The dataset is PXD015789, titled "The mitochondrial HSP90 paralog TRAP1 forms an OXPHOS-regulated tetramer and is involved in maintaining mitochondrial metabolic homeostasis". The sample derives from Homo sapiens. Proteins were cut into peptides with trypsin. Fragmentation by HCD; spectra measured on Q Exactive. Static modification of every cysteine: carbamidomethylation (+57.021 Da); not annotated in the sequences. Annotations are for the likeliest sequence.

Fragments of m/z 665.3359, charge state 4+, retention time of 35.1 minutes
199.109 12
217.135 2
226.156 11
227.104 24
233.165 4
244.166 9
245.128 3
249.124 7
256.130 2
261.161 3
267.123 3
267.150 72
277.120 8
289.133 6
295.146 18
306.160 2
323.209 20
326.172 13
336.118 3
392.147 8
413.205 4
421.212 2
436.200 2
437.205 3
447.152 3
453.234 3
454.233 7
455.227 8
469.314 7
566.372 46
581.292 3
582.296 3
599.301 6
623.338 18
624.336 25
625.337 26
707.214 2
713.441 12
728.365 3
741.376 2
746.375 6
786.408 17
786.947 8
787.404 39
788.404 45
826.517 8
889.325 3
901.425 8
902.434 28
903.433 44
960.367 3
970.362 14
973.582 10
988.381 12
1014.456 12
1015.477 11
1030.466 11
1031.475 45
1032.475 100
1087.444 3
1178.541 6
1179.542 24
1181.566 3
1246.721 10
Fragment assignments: none
Interpretation: no peptide assigned
Observed mass: 2657.314 Da